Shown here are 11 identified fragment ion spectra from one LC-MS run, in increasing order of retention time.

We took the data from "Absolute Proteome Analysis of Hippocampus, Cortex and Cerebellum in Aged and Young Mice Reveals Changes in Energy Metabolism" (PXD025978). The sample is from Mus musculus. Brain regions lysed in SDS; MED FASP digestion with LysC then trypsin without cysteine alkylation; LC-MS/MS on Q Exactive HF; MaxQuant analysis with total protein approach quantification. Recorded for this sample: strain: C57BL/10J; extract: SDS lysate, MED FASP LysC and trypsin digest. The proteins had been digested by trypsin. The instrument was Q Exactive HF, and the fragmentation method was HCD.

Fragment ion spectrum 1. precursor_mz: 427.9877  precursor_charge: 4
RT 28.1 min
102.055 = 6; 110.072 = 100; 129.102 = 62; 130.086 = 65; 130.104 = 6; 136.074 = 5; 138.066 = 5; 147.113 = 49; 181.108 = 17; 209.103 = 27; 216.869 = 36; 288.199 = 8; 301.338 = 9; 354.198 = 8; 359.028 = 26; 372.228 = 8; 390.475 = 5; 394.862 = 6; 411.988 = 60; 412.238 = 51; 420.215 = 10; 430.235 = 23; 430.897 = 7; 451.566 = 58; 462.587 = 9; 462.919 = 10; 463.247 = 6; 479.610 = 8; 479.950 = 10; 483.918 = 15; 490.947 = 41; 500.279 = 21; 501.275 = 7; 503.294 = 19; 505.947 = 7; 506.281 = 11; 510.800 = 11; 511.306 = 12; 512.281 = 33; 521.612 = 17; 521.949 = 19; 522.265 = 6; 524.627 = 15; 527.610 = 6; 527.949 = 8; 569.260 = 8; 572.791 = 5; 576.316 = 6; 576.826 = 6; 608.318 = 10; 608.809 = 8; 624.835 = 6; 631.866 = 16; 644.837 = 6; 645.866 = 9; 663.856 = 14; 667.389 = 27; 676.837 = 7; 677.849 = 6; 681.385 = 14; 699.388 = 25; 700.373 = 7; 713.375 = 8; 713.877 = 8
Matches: {"HAALRGEM(+15.99)SGRLGPLK": "90%"}
Organism: Mus musculus
Observed mass: 1707.922 Da
Labelled peaks:
147.113 y1 +K
524.627 y15^3
209.103 b2 +HA
394.862 b11^3
451.566 b13^3 +LG
483.918 b14^3 +P
521.612 b15^3 +L
129.102 y1-H2O
130.086 y1-NH3
181.108 a2
411.988 precursor-CH4SO^4
102.055 imm(E)
110.072 imm(H)
130.104 y1-H2O isotope
412.238 precursor-CH4SO^4 isotope
521.949 b15^3 isotope

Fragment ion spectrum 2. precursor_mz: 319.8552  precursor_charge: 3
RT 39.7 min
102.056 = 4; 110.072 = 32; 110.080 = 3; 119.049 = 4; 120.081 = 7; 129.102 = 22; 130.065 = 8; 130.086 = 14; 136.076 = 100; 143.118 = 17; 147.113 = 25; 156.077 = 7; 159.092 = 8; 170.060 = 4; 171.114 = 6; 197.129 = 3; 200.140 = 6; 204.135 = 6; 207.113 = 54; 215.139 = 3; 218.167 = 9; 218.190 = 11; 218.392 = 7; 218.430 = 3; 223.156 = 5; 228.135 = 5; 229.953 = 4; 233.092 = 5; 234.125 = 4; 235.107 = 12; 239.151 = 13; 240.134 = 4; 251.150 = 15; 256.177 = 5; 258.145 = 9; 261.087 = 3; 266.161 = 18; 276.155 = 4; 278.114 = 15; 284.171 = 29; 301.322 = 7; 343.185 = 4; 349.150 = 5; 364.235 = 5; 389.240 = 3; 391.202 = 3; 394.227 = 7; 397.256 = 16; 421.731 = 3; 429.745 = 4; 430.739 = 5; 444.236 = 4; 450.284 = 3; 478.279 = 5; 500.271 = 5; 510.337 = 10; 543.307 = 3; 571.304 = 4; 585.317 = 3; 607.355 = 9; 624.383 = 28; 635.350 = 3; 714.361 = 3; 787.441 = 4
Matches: {"VAYNILHK": "99%"}
Organism: Mus musculus
Observed mass: 956.544 Da
Labelled peaks:
147.113 y1 +K
284.171 y2 +H
397.256 y3 +L
510.337 y4 +I
624.383 y5 +N
787.441 y6 +Y
394.227 y6^2
429.745 y7^2 +A
171.114 b2 +VA
129.102 y1-H2O
130.086 y1-NH3
266.161 y2-H2O
607.355 y5-NH3
143.118 a2
200.140 internal-NI-CO
207.113 internal-AY-CO
223.156 internal-LH-CO
228.135 internal-NI
235.107 internal-AY
251.150 internal-LH
278.114 internal-YN
349.150 internal-AYN
364.235 internal-ILH
478.279 internal-NILH
110.072 imm(H)
136.076 imm(Y)

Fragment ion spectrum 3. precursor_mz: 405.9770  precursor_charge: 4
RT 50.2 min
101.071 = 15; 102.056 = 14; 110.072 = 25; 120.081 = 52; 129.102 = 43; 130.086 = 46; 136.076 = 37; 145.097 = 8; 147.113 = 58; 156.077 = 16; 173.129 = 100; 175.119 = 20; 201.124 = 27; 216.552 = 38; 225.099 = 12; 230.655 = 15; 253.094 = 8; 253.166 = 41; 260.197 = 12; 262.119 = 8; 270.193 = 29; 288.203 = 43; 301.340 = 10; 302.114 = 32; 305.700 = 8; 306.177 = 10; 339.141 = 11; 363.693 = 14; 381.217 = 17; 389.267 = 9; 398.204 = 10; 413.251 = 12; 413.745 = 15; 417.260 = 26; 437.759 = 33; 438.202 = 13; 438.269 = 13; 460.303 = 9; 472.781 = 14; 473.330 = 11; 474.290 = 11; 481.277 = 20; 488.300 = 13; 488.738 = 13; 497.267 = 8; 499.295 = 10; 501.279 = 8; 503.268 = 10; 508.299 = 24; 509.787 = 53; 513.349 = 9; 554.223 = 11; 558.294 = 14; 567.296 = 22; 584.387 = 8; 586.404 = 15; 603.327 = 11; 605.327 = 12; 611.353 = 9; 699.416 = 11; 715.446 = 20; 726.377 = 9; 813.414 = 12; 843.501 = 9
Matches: {"LRFADGSIRTSELR": "99%"}
Organism: Mus musculus
Observed mass: 1619.879 Da
Labelled peaks:
175.119 y1 +R
288.203 y2 +L
605.327 y5 +TSE
381.217 y6^2 +R
437.759 y7^2 +I
481.277 y8^2 +S
509.787 y9^2 +G
567.296 y10^2 +D
503.268 y13^3 +RFA
270.193 b2 +LR
417.260 b3 +F
488.300 b4 +A
603.327 b5 +D
501.279 y9-NH3^2
558.294 y10-H2O^2
253.166 b2-NH3
389.267 a3
460.303 a4
102.056 imm(E)
120.081 imm(F)

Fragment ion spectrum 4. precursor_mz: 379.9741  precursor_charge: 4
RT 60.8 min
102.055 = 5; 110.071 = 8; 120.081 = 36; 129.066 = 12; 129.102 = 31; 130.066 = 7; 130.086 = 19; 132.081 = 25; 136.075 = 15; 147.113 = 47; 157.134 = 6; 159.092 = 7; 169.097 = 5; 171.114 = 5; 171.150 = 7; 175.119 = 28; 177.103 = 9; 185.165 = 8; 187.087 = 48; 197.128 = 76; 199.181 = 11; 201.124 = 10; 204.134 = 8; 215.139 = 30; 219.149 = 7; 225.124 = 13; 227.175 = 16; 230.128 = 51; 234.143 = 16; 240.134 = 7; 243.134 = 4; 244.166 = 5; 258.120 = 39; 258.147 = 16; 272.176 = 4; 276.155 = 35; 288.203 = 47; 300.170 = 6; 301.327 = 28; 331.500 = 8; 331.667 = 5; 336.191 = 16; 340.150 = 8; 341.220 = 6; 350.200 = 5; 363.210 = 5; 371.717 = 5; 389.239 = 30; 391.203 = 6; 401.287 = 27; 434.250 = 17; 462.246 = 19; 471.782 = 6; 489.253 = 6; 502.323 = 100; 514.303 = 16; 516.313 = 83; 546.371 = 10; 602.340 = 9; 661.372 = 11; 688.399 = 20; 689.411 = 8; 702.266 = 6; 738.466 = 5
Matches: {"RFSALGFGARIPPK": "90%"}
Organism: Mus musculus
Observed mass: 1515.867 Da
Labelled peaks:
147.113 y1 +K
244.166 y2 +P
341.220 y3 +P
171.114 y3^2
738.466 y7
471.782 y9^2 +GF
391.203 b3 +RFS
462.246 b4 +A
129.102 y1-H2O
130.086 y1-NH3
363.210 a3
434.250 a4
120.081 imm(F)

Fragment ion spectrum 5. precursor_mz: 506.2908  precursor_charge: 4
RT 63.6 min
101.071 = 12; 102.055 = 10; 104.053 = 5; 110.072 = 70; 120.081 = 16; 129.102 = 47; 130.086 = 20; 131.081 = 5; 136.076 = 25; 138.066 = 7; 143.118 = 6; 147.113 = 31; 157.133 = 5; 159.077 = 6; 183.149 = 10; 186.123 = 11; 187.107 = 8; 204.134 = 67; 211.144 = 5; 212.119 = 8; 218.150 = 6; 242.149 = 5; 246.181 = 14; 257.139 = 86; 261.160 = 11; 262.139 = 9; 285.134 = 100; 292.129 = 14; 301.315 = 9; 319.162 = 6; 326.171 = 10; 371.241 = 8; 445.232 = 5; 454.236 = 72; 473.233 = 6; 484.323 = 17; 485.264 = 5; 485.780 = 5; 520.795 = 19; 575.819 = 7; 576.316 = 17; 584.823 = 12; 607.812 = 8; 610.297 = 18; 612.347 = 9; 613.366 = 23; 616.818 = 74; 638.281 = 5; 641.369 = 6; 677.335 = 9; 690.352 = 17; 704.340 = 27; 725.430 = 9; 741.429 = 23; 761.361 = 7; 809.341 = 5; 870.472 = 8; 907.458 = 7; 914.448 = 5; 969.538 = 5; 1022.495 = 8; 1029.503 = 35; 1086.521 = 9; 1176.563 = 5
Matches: {"RLTLEQLQAVEARAPQAK": "99%"}
Organism: Mus musculus
Observed mass: 2021.134 Da
Labelled peaks:
147.113 y1 +K
218.150 y2 +A
870.472 y8
969.538 y9 +V
520.795 y10^2 +A
584.823 y11^2 +Q
371.241 b3 +RLT
186.123 b3^2
484.323 b4 +L
613.366 b5 +E
741.429 b6 +Q
129.102 y1-H2O
130.086 y1-NH3
575.819 y11-H2O^2
576.316 y11-NH3^2
101.071 imm(Q)
102.055 imm(E)
Probably mixed in: HFPLDLRTSMDGK/3 at m/z 506.26, with y2 204.134, b2 285.134, y3 319.162, b5 610.297, y6 638.281, y9 1022.495

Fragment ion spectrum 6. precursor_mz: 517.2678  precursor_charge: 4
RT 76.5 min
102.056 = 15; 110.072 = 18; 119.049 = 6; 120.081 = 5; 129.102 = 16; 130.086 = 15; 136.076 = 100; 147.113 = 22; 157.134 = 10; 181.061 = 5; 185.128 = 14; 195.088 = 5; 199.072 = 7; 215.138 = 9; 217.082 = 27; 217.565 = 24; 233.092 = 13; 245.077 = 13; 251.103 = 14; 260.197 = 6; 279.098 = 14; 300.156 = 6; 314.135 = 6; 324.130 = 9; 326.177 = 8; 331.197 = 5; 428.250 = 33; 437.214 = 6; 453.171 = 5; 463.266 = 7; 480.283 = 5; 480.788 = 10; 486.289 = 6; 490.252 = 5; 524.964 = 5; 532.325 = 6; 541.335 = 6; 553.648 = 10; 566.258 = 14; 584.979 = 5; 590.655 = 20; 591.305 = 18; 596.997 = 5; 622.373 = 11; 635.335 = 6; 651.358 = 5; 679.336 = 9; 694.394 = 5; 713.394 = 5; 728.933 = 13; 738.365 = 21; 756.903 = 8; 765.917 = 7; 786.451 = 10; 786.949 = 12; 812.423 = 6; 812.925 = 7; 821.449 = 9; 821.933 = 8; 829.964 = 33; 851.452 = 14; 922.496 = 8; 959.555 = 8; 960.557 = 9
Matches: {"YDESDNVLIRASRALTDK": "90%"}
Organism: Mus musculus
Observed mass: 2065.042 Da
Labelled peaks:
147.113 y1 +K
622.373 y11^2
728.933 y13^2 +NV
486.289 y13^3
786.451 y14^2 +D
829.964 y15^2 +S
553.648 y15^3
279.098 b2 +YD
129.102 y1-H2O
130.086 y1-NH3
821.449 y15-NH3^2
251.103 a2
102.056 imm(E)
136.076 imm(Y)
786.949 y14^2 isotope
Probably mixed in: LEGHELPADLPPHLIPPSK/4 at m/z 515.78, with b3 300.156, y3 331.197, y4 428.250, b4 437.214, y5 541.335, b5 566.258

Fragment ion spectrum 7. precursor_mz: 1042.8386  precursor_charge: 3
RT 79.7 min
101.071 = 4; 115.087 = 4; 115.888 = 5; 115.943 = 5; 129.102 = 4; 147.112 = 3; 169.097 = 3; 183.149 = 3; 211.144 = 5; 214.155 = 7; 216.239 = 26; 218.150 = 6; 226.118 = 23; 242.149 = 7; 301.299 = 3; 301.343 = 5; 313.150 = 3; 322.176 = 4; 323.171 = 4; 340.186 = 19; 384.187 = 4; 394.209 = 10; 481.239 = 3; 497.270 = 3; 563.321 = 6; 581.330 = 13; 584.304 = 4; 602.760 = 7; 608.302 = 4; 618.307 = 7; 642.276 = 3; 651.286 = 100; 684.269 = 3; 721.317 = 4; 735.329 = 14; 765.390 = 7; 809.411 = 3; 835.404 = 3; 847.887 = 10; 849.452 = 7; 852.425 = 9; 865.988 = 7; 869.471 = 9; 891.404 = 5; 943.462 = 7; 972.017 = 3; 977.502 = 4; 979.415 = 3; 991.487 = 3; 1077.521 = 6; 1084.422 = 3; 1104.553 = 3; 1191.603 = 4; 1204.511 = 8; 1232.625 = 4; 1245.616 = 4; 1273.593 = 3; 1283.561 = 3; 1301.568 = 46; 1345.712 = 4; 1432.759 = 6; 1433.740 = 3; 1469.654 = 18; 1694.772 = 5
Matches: {"QLPLEPGNPTGQISPQPAPPQEECPSSEAK": "99%"}
Organism: Mus musculus
Observed mass: 3125.494 Da
Labelled peaks:
147.112 y1 +K
218.150 y2 +A
618.307 y6
721.317 y7 +C
1204.511 y11
602.760 y11^2
1301.568 y12 +P
651.286 y12^2
1469.654 y14 +PA
735.329 y14^2
1694.772 y16 +PQ
847.887 y16^2
891.404 y17^2 +S
1273.593 y25^2
242.149 b2 +QL
581.330 b5 +PLE
849.452 b8 +PGN
1232.625 b12
1345.712 b13 +I
129.102 y1-H2O
1283.561 y12-H2O
642.276 y12-H2O^2
322.176 b3-NH3
563.321 b5-H2O
101.071 a1
214.155 a2
169.097 internal-PA
183.149 internal-LP-CO
211.144 internal-LP
226.118 internal-PQ
313.150 internal-NPT
323.171 internal-PQP
340.186 internal-PLE
384.187 internal-PTGQ
394.209 internal-PQPA
497.270 internal-PTGQI
584.304 internal-PTGQIS
608.302 internal-PLEPGN
684.269 internal-PPQEEC

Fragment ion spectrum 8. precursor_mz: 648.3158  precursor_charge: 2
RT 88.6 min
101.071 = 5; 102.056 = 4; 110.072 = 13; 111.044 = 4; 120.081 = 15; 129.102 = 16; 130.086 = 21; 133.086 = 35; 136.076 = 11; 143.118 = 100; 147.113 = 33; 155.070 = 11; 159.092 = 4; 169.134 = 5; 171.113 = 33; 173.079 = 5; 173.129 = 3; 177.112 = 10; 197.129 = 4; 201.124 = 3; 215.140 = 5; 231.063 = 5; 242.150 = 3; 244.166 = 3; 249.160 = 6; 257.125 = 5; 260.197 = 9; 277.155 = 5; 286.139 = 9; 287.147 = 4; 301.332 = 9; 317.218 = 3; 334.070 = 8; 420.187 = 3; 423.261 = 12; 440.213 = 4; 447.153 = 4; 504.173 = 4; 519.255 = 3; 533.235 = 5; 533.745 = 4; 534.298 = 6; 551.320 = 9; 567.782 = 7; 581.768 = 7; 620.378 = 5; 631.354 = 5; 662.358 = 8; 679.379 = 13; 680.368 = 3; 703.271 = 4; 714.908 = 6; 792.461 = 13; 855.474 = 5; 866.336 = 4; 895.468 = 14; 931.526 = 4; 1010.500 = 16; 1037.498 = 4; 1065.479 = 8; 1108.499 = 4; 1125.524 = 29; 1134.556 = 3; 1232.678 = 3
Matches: {"GLDDCLQQYIK": "99%"}
Organism: Mus musculus
Observed mass: 1294.617 Da
Labelled peaks:
147.113 y1 +K
260.197 y2 +I
423.261 y3 +Y
551.320 y4 +Q
679.379 y5 +Q
792.461 y6 +L
895.468 y7 +C
1010.500 y8 +D
1125.524 y9 +D
171.113 b2 +GL
286.139 b3 +D
504.173 b5 +DC
129.102 y1-H2O
130.086 y1-NH3
534.298 y4-NH3
662.358 y5-NH3
1108.499 y9-NH3
143.118 a2
231.063 internal-DD
242.150 internal-LQ
249.160 internal-YI-CO
257.125 internal-QQ
277.155 internal-YI
334.070 internal-DDC
420.187 internal-QQY
447.153 internal-LDDC
101.071 imm(Q)
136.076 imm(Y)

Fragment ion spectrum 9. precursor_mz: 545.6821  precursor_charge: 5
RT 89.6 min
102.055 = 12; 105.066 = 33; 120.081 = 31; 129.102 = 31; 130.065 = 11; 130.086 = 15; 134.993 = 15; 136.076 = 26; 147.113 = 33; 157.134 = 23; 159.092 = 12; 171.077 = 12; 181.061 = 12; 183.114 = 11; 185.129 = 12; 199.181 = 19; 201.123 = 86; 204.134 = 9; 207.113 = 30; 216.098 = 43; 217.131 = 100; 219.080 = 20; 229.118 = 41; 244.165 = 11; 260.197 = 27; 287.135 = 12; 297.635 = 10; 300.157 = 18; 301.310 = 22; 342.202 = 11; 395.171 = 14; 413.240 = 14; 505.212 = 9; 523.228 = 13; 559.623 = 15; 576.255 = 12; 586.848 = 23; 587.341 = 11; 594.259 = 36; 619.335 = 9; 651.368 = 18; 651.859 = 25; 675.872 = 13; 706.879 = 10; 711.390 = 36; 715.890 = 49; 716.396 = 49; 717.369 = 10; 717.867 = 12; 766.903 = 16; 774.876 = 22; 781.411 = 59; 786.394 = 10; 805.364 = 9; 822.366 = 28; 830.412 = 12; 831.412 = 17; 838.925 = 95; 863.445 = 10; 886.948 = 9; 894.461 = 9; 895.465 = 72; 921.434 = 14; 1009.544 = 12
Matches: {"EHQQALDILDMEEPINRRLFEK": "99%"}
Organism: Mus musculus
Observed mass: 2723.374 Da
Labelled peaks:
147.113 y1 +K
586.848 y9^2
651.368 y10^2 +E
715.890 y11^2 +E
781.411 y12^2 +M
838.925 y13^2 +D
559.623 y13^3
895.465 y14^2 +L
395.171 b3 +EHQ
523.228 b4 +Q
594.259 b5 +A
297.635 b5^2
822.366 b7 +LD
129.102 y1-H2O
130.086 y1-NH3
706.879 y11-H2O^2
830.412 y13-NH3^2
886.948 y14-NH3^2
505.212 b4-H2O
576.255 b5-H2O
102.055 a1
300.157 internal-ALD
342.202 internal-LDI
413.240 internal-ALDI
120.081 imm(F)
716.396 y11^2 isotope

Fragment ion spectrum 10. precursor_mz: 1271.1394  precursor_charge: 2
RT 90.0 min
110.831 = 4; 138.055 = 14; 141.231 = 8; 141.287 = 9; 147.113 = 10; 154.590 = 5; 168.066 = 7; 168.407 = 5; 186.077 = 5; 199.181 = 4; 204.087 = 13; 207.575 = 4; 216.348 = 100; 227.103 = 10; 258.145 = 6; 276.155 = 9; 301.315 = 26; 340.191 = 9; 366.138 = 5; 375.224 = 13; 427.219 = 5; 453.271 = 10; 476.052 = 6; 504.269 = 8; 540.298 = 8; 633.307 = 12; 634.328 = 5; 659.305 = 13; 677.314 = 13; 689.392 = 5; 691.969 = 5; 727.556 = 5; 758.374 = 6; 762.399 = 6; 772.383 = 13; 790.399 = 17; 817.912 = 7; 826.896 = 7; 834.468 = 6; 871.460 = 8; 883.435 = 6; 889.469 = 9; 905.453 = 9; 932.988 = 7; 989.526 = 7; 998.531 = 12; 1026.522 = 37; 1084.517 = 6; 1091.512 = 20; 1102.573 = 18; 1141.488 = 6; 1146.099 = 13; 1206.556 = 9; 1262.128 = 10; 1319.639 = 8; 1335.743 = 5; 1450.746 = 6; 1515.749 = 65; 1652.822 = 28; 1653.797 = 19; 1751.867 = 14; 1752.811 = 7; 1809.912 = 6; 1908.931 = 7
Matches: {"SYSPELIVHPVLDSSNAVEEVEK": "99%"}
Organism: Mus musculus
Observed mass: 2540.264 Da
Labelled peaks:
147.113 y1 +K
276.155 y2 +E
375.224 y3 +V
504.269 y4 +E
633.307 y5 +E
1091.512 y10
1206.556 y11 +D
1319.639 y12 +L
1515.749 y14 +PV
758.374 y14^2
1652.822 y15 +H
826.896 y15^2
1751.867 y16 +V
932.988 y17^2 +I
989.526 y18^2 +L
1102.573 y20^2 +PE
1146.099 y21^2 +S
677.314 b6
790.399 b7 +I
889.469 b8 +V
1026.522 b9 +H
1335.743 b12 +PVL
1450.746 b13 +D
1809.912 b17
905.453 b17^2
258.145 y2-H2O
817.912 y15-H2O^2
659.305 b6-H2O
772.383 b7-H2O
871.460 b8-H2O
762.399 a7
998.531 a9
1262.128 precursor-H2O^2
227.103 internal-PE
427.219 internal-SPEL
453.271 internal-PELI

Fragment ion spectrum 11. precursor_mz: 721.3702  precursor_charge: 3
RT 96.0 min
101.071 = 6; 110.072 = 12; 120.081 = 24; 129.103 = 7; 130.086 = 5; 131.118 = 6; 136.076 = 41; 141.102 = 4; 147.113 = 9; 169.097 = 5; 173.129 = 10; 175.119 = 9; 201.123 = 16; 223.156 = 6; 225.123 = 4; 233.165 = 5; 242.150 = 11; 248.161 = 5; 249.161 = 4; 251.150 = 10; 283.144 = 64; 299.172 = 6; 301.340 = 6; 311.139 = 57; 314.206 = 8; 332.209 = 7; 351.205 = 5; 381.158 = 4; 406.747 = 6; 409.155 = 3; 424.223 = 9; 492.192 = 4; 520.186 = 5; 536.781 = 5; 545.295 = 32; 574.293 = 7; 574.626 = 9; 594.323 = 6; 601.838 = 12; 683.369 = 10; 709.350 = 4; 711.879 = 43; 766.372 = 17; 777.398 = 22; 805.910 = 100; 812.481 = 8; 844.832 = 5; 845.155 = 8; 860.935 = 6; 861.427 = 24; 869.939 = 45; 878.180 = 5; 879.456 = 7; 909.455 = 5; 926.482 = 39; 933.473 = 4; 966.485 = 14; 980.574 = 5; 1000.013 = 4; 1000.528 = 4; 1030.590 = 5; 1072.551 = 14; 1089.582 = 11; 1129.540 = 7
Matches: {"YFLQGMGYIPSASMTRLAR": "99%"}
Organism: Mus musculus
Observed mass: 2161.089 Da
Labelled peaks:
175.119 y1 +R
1089.582 y10
545.295 y10^2
601.838 y11^2 +I
683.369 y12^2 +Y
711.879 y13^2 +G
777.398 y14^2 +M
805.910 y15^2 +G
869.939 y16^2 +Q
926.482 y17^2 +L
1000.013 y18^2 +F
311.139 b2 +YF
424.223 b3 +L
1072.551 y10-NH3
536.781 y10-NH3^2
860.935 y16-H2O^2
861.427 y16-NH3^2
283.144 a2
242.150 internal-LQ
299.172 internal-LQG
409.155 internal-GMGY
101.071 imm(Q)
120.081 imm(F)
136.076 imm(Y)